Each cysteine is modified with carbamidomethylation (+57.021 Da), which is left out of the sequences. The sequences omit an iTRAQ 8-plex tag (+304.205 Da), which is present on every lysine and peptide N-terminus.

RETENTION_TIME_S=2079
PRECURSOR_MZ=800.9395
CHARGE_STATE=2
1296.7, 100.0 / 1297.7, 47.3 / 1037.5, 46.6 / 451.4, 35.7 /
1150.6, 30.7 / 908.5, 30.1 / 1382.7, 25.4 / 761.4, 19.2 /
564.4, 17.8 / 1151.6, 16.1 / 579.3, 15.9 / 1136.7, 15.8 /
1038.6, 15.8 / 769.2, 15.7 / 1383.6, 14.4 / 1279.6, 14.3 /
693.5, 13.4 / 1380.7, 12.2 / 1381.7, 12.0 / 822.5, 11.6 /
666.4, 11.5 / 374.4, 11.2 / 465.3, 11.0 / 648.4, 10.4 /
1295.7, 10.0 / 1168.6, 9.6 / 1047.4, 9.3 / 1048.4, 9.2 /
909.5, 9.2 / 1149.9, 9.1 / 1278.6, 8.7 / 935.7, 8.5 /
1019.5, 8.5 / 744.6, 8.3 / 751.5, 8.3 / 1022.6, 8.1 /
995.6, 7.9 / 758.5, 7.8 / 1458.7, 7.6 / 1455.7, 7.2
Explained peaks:
y1 +K 451.4
y2 +I 564.4
y3 +E 693.5
y4 +E 822.5
y5 +L 935.7
y6 +S 1022.6
y7 +N 1136.7
b1 +C 465.3
b2 +N 579.3
b3 +S 666.4
b5 +LE 908.5
b6 +E 1037.5
b7 +I 1150.6
b3-H2O 648.4
b4-H2O 761.4
b6-H2O 1019.5
b5 M+1 909.5
b6 M+1 1038.6
b7 M+1 1151.6
Best match: CNSLEEIK, confident
Mods: only the fixed ones
Formula: C54[13C]14H117N17[15N]2O22S
Precursor mass error: -6.7 ppm
Intensity explained: 49%
Measured neutral mass: 1599.864 Da
Order not shown by the fragments: none

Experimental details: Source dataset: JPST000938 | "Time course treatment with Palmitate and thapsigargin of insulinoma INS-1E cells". Biological source: Rattus rattus. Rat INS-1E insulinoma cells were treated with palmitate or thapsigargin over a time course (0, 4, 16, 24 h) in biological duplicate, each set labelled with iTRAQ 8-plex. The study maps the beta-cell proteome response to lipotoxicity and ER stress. The sample: material: INS-1E insulinoma cells; strain: INS-1E. Peptides were generated by digestion with trypsin. Setup: LTQ Orbitrap Velos, CID. Expect fragment mass errors of up to 0.5 m/z.